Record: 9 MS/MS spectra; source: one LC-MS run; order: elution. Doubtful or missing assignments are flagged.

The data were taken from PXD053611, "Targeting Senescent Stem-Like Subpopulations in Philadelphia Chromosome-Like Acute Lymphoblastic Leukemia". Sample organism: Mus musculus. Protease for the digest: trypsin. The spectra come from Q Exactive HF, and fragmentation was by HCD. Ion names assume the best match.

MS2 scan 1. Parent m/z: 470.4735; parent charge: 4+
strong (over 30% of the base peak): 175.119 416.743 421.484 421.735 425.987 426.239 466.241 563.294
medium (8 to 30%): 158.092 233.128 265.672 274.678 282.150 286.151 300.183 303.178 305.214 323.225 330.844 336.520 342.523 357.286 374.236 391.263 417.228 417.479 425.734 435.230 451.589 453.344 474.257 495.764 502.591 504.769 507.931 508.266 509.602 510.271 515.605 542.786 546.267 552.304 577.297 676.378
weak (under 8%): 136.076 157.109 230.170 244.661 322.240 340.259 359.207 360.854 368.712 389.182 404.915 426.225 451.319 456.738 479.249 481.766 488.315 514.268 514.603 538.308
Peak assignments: imm(Y) 136.076, y1-H2O 157.109, y1-NH3 158.092, y1 175.119, b2-H3PO4++ 265.672, y4++ 282.150, y2-NH3 286.151, y2 303.178, tag ion 305.214, internal-PYQ 389.182, y6++ 416.743, y3 466.241, y7++ 474.257, y8++ 542.786, y4-NH3 546.267, y4 563.294, y9-H3PO4++ 577.297, y5 676.378
Best hit: (tmtpro)-S(ph)RS(ph)HDRIPYQR [0.99]
PTMs: a TMTpro tag on the N-terminus, phosphorylation on S1 and phosphorylation on S3; Calculated monoisotopic mass: 1877.8624 Da; Matched intensity: 42%

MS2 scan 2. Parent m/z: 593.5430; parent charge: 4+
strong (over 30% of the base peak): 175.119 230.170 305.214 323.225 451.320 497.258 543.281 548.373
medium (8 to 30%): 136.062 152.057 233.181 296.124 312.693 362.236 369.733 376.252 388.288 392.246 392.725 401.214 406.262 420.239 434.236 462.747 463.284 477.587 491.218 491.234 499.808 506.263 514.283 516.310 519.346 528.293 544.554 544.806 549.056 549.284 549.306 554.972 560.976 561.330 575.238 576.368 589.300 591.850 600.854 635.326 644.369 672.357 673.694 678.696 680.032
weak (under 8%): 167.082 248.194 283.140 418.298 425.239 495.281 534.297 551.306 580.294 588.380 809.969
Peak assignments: tag ion 305.214, b2++ 312.693, b4++ 434.236, y1 451.320, b5++ 462.747, b6-H3PO4++ 497.258, y6-H3PO4++ 499.808, y2 548.373, b8-H3PO4++ 589.300, y8-H3PO4++ 591.850
Best hit: (tmtpro)-YRNEGS(ph)PSPRQS(ph)PK(tmtpro) [0.90]; else (tmtpro)-YRNEGSPS(ph)PRQS(ph)PK(tmtpro) [0.05]
The peaks do not settle the modification site.
PTMs: a TMTpro tag on the N-terminus, phosphorylation on S6, phosphorylation on S12 and a TMTpro tag on K14; Calculated monoisotopic mass: 2370.1380 Da; Matched intensity: 28%

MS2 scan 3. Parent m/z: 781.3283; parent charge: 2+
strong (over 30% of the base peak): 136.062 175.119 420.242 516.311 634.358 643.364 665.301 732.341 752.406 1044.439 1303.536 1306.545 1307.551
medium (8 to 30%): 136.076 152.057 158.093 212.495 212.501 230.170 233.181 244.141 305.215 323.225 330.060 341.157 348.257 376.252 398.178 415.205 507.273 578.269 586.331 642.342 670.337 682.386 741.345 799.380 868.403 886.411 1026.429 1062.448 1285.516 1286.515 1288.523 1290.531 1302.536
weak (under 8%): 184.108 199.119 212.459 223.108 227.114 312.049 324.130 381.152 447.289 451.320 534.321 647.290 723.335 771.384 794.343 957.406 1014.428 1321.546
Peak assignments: imm(Y) 136.076, y1-NH3 158.093, y1 175.119, y2-H3PO4 244.141, tag ion 305.215, y4-H3PO4 415.205, b1 420.242, b2 507.273, y5-H3PO4 578.269, a3 642.342, y6-H3PO4 665.301, b3 670.337, p-H3PO4++ 732.341, a4 771.384, y7-H3PO4 794.343, b4 799.380, b5-H2O 868.403, b5 886.411, y8-H3PO4 957.406, y9-H3PO4 1044.439
Best hit: (tmtpro)-DSYESYGNS(ph)R [0.99]
PTMs: a TMTpro tag on the N-terminus and phosphorylation on S9; Calculated monoisotopic mass: 1560.6418 Da; Matched intensity: 40%

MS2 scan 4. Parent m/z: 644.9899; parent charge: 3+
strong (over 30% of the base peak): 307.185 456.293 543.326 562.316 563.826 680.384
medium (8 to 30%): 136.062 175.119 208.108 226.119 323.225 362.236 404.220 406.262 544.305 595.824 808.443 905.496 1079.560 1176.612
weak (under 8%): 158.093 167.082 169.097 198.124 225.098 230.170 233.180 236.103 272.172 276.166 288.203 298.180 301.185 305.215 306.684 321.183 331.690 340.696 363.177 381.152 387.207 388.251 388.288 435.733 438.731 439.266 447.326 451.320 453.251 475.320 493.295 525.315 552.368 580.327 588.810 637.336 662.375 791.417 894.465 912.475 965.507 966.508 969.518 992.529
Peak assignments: y1-NH3 158.093, internal-PA 169.097, y1 175.119, internal-PQ-CO 198.124, internal-HS 225.098, internal-PQ 226.119, y2 288.203, tag ion 305.215, y6-H2O++ 331.690, y6++ 340.696, internal-PQH 363.177, b1 406.262, y4-NH3 439.266, y8++ 453.251, y4 456.293, b2 493.295, y5-H2O 525.315, y5 543.326, b3-H3PO4 562.316, y11++ 588.810, y12++ 637.336, y6-H2O 662.375, y6 680.384, y7-NH3 791.417, y7 808.443, y8 905.496, y9 992.529, y10 1079.560, y11 1176.612
Best hit: (tmtpro)-TSS(ph)PPSSPQHSPALR [0.98]
PTMs: a TMTpro tag on the N-terminus and phosphorylation on S3; Calculated monoisotopic mass: 1931.9427 Da; Matched intensity: 52%

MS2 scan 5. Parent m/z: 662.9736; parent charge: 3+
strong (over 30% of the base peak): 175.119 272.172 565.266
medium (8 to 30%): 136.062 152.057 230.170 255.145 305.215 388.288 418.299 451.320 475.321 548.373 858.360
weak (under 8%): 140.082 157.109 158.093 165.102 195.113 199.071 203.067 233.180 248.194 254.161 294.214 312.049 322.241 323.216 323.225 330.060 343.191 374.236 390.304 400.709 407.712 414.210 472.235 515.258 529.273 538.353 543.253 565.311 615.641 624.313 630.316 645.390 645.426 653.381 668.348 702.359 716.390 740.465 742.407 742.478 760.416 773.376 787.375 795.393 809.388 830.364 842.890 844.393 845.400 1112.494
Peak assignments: y1-H2O 157.109, y1-NH3 158.093, y1 175.119, y2-H2O 254.161, y2-NH3 255.145, y2 272.172, tag ion 305.215, y5++ 343.191, a1 390.304, y6++ 407.712, internal-ERQ 414.210, b1 418.299, y7++ 472.235, b2 475.321, y4 529.273, internal-EERQ 543.253, a3 548.373, y9++ 565.266, p-H3PO4+++ 630.316, b4-H3PO4 645.390, y5-NH3 668.348, b5-H3PO4 760.416, b12-H3PO4++ 809.388, y9-NH3 1112.494
Best hit: (tmtpro)-LGTS(ph)DGEEERQEPR [0.60]; else (tmtpro)-LGT(ph)SDGEEERQEPR [0.35]
The peaks do not settle the modification site.

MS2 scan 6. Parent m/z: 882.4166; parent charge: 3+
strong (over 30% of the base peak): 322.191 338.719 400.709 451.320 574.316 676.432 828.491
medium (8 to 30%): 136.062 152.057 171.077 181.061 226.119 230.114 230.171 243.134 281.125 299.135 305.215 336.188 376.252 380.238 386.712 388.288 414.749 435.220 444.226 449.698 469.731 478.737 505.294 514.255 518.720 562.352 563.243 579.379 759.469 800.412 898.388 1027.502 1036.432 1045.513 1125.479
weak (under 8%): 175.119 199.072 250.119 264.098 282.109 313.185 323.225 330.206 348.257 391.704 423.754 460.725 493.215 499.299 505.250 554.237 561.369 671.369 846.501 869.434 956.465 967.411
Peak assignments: internal-PQ 226.119, internal-TQ 230.114, tag ion 305.215, y3-NH3++ 330.206, y3++ 338.719, a1 348.257, b1 376.252, y4-H3PO4++ 380.238, y5-H3PO4++ 423.754, y1 451.320, b2 505.294, y2-H2O 561.369, y2-NH3 562.352, b3-H3PO4 574.316, y2 579.379, b4-H3PO4 671.369, y3 676.432, y4-H3PO4 759.469, b5-H3PO4 800.412, y5-H3PO4 846.501, b5 898.388
Best hit: (tmtpro)-AES(ph)PETSAVESTQST(ph)PQK(tmtpro) [0.95]
PTMs: a TMTpro tag on the N-terminus, phosphorylation on S3, phosphorylation on T15 and a TMTpro tag on K18; Calculated monoisotopic mass: 2644.2167 Da; Matched intensity: 48%

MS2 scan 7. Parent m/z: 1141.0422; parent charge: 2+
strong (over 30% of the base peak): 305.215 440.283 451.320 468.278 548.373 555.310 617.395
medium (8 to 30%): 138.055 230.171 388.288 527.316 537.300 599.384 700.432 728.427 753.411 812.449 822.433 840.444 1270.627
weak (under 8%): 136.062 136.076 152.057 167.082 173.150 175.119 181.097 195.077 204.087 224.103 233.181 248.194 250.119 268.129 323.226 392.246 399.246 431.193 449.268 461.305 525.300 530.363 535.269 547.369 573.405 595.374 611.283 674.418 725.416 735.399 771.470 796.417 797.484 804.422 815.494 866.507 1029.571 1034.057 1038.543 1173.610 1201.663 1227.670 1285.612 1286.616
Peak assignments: imm(Y) 136.076, tag ion 305.215, a1 440.283, y1 451.320, b1 468.278, a2 527.316, y2-H2O 530.363, b2-H2O 537.300, y2 548.373, b2 555.310, y3-H3PO4 617.395, a4 725.416, b4-H2O 735.399, b4 753.411, a5 812.449, y5-H3PO4 815.494, b5-H2O 822.433, b5 840.444, b7 1038.543, b9-H3PO4 1270.627
Best hit: (tmtpro)-YSPTSPTYS(ph)PTS(ph)PK(tmtpro) [0.95]
PTMs: a TMTpro tag on the N-terminus, phosphorylation on S9, phosphorylation on S12 and a TMTpro tag on K14; Calculated monoisotopic mass: 2280.0613 Da; Matched intensity: 66%

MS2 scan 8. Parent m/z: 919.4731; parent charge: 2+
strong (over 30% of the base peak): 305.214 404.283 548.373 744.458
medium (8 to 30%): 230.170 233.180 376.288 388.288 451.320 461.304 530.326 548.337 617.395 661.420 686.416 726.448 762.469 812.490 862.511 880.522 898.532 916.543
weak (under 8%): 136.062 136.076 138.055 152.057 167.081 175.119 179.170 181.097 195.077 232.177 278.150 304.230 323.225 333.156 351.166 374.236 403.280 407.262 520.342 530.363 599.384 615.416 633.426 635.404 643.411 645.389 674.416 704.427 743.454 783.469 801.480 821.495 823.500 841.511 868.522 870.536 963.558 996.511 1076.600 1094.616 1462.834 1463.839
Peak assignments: tag ion 305.214, a1 376.288, b1 404.283, y1 451.320, b2 461.304, a3 520.342, b3-H2O 530.326, y2-H2O 530.363, b3 548.337, y2 548.373, y3-H3PO4 617.395, a4 633.426, b4-H2O 643.411, b4 661.420, y4-H3PO4 704.427, b5-H3PO4 744.458, y5-H3PO4 801.480, b6-H3PO4 841.511, y6-H3PO4 898.532, y6 996.511
Best hit: (tmtpro)-VGSLT(ph)PPSS(ph)PK(tmtpro) [0.65]; else (tmtpro)-VGSLT(ph)PPS(ph)SPK(tmtpro) [0.30]
The peaks do not settle the modification site.

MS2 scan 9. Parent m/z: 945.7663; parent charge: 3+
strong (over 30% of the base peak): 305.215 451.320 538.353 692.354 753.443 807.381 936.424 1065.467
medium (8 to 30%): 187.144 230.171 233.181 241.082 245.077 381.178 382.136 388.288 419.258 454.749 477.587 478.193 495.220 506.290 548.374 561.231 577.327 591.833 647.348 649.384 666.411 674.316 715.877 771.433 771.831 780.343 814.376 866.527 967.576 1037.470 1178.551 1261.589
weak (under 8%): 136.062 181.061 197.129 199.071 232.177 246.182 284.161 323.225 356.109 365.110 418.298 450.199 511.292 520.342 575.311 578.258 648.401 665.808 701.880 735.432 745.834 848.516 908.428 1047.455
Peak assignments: internal-DE 245.077, tag ion 305.215, internal-S(ph)LT 382.136, b1 419.258, y1 451.320, internal-S(ph)LTL 495.220, b2 506.290, y2-H2O 520.342, y2 538.353, b3 577.327, y3-H2O 648.401, y3-NH3 649.384, y3 666.411, b4 692.354, y4-H2O 735.432, y4 753.443, b5 807.381, y5-H2O 848.516, y5 866.527, a6 908.428, b6 936.424, y6 967.576, a7 1037.470, b7-H2O 1047.455, b7 1065.467, b8 1178.551, b9-H3PO4 1261.589
Best hit: (tmtpro)-NSADDEELT(ph)NDS(ph)LTLSQSK(tmtpro) [0.98]
PTMs: a TMTpro tag on the N-terminus, phosphorylation on T9, phosphorylation on S12 and a TMTpro tag on K19; Calculated monoisotopic mass: 2834.2757 Da; Matched intensity: 69%